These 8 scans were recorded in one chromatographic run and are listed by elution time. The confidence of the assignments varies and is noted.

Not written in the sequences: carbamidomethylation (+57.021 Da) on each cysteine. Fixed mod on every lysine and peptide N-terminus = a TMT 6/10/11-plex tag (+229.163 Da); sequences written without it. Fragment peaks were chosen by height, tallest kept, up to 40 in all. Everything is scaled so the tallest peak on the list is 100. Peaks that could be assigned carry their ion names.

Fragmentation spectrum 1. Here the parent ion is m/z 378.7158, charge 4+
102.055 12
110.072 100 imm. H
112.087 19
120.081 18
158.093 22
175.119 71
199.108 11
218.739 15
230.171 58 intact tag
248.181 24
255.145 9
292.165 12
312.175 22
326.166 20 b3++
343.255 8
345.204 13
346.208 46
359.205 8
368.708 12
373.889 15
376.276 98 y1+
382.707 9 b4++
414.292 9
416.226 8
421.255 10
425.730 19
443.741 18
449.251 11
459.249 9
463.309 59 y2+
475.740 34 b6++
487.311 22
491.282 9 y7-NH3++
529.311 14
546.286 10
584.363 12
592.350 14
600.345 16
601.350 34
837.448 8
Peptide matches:
* HM[Oxidation]HIADVSK: 99%
Matched intensity: 41%; Neutral mass: 1510.834 Da; Order not fixed by the main ion series: H1-H3, A5-D6

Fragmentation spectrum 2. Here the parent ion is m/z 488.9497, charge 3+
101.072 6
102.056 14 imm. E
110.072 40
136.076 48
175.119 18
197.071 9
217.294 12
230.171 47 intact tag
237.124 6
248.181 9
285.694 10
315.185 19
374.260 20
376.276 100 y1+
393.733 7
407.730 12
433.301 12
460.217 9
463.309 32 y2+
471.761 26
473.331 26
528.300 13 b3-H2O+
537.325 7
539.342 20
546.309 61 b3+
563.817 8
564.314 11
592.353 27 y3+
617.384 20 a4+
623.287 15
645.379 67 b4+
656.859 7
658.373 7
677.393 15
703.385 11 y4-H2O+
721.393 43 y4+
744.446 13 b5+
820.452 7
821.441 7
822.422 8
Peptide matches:
* TTNVVEESK: 99%
Matched intensity: 53%; Neutral mass: 1463.827 Da; Order not fixed by the main ion series: T1-N3

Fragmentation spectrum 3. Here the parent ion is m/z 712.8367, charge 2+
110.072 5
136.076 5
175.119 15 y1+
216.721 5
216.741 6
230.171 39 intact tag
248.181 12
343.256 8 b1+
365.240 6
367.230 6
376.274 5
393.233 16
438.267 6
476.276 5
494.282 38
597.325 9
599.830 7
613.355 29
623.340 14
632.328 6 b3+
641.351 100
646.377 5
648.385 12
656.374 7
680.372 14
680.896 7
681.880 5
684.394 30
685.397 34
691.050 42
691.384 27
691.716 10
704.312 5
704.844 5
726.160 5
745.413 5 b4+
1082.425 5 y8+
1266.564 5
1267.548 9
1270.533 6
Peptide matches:
* LCELCCANR: 90%
Matched intensity: 14%; Neutral mass: 1423.659 Da; Order not fixed by the main ion series: C2-E3, C5-N8

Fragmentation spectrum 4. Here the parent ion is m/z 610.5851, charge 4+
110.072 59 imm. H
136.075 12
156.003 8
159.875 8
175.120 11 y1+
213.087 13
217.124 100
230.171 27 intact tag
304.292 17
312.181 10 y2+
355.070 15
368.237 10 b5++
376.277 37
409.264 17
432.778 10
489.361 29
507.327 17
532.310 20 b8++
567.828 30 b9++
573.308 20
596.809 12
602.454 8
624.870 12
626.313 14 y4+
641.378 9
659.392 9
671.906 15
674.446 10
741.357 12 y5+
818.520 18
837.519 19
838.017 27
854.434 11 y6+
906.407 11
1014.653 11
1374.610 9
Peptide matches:
* AVVVHQAEALPGPSLDQWHR: 90%
Matched intensity: 30%; Neutral mass: 2438.311 Da; Order not fixed by the main ion series: A1-H5, Q6-E8, L10-S14, Q17-W18

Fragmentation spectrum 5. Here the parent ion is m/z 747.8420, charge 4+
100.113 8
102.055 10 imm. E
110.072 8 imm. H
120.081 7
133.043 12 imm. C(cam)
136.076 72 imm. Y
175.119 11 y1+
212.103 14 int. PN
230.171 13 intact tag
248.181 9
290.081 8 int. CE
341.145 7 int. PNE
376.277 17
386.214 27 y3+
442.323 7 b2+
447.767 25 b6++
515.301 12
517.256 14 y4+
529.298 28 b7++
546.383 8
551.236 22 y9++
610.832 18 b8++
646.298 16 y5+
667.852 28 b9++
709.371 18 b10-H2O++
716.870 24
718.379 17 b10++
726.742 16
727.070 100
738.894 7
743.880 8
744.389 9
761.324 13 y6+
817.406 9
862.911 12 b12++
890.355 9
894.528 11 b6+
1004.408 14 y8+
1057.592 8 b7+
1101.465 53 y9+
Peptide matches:
* IVHSLDYYNTCEYPNEDEMPNR: 99%
Matched intensity: 67%; Neutral mass: 2987.339 Da; Order not fixed by the main ion series: I1-V2, H3-D6, C11-E12, N15-E16, P20-N21

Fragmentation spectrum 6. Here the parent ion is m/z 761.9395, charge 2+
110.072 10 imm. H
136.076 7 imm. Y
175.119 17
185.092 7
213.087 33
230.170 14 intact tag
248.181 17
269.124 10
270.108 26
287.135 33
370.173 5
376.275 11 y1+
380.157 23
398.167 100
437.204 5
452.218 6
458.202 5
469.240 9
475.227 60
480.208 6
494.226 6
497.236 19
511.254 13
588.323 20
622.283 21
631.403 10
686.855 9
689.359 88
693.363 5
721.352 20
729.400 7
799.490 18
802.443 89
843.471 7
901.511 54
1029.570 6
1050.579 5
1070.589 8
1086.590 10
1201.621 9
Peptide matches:
* FDELYHLK: 55%
* GVSDPVHLSRAR: 15%
Different peptides fit this precursor.
Neutral mass: 1521.864 Da

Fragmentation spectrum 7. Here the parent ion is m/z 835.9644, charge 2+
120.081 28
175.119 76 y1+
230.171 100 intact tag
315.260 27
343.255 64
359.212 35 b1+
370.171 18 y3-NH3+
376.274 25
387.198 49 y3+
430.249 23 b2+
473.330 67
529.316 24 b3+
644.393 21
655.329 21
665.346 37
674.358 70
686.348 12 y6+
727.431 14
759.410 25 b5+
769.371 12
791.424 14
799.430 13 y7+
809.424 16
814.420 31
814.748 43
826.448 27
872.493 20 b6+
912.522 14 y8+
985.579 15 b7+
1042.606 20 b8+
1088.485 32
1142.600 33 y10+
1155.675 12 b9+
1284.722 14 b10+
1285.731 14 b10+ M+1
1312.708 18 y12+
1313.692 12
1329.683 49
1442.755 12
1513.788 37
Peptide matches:
* EAVTEILGIEPDR: 99%
Matched intensity: 45%; Neutral mass: 1669.914 Da; Order not fixed by the main ion series: T4-E5, P11-D12

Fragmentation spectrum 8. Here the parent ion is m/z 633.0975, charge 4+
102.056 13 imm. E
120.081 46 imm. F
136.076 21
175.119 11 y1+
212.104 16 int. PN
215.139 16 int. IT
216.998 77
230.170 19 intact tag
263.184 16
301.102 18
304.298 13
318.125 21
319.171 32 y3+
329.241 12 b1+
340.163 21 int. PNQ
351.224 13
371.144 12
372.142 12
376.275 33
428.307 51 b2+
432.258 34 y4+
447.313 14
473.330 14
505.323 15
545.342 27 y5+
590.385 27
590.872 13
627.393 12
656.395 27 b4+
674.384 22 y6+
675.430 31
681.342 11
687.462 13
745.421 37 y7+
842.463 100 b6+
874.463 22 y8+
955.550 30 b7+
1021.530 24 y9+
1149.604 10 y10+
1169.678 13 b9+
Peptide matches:
* VVPMADIITPNQFEAELLSGR: 99%
Matched intensity: 60%; Neutral mass: 2528.361 Da; Order not fixed by the main ion series: P3-M4, A5-D6, I8-T9, P10-N11, S19-G20

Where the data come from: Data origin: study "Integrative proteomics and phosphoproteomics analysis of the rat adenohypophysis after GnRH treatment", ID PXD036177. The sample is from Rattus norvegicus. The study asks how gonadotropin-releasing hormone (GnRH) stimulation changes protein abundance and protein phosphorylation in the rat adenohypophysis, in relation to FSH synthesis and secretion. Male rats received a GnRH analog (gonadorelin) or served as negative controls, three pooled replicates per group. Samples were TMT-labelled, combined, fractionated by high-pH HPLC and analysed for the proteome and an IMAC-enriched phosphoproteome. Conditions of this sample: material: adenohypophysis; multiplexed conditions: negative control and GnRH (gonadorelin) treated. The digestion used trypsin. Spectra from Q Exactive HF, fragmentation method HCD.